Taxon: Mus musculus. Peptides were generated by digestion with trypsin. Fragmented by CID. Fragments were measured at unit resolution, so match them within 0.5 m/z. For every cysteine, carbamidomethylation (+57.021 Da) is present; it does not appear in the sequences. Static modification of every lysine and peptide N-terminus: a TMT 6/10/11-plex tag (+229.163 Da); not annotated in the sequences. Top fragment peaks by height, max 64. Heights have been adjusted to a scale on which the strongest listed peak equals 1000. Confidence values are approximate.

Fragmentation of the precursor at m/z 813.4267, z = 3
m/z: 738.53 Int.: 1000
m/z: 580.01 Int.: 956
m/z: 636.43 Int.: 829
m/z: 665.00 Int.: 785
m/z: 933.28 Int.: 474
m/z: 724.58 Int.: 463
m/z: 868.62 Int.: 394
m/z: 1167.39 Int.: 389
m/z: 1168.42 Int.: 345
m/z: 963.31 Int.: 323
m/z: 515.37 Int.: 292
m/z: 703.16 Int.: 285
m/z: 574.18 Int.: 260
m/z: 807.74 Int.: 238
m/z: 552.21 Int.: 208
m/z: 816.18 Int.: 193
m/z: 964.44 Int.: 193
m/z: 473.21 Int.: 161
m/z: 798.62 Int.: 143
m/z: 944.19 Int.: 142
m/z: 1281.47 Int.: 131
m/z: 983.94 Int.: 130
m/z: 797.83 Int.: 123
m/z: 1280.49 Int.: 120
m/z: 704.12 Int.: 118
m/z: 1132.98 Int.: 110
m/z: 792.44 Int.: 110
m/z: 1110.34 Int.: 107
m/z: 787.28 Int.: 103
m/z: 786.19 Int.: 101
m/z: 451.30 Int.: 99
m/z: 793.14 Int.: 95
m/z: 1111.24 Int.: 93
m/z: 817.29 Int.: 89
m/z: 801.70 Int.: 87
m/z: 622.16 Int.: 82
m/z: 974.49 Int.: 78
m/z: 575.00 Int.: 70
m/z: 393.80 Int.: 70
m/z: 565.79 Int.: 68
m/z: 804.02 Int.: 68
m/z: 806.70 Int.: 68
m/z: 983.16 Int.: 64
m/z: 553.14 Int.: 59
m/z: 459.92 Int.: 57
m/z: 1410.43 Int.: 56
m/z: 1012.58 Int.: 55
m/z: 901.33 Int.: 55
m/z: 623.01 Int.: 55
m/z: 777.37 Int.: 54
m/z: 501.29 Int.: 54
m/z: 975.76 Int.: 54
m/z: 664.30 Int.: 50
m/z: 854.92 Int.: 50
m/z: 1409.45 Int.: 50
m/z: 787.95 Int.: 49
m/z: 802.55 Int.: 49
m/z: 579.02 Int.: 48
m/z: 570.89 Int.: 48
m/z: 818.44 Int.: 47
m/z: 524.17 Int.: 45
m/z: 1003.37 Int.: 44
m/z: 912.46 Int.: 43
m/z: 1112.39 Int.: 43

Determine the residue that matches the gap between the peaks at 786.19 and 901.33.
The gap comes to 115.14. The residue that fits is aspartate (D), residue mass 115.03.

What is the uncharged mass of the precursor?
Using (m/z − 1.00728) × 3, the mass is 2437.258 Da.

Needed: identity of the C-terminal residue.
Arginine, symbol R.

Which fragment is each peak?
  473.21 y4
  574.18 y5
  703.16 y6
  816.18 y7
  963.31 y8
  1110.34 y9
  1167.39 y10
  1280.49 y11
  1409.45 y12
  944.19 y16++
  552.21 b4
  786.19 b6
  901.33 b7
  451.30 b7++
  515.37 b8++
  580.01 b9++
  636.43 b10++
  665.00 b11++
  738.53 b12++
  868.62 b14++
  933.28 b15++
  983.94 b16++
  1132.98 b19++
  974.49 b16-H2O++
  524.17 a4
  553.14 b4 isotope
  575.00 y5 isotope
  704.12 y6 isotope
  817.29 y7 isotope
  964.44 y8 isotope
  1111.24 y9 isotope
  1168.42 y10 isotope

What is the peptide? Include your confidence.
1. PGPAPHDQELGFFLETGLQR (99%)

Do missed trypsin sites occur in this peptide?
Missed sites: 0.

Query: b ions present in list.
b4, b6, b7, b8, b9, b10, b11, b12, b14, b15, b16 and b19.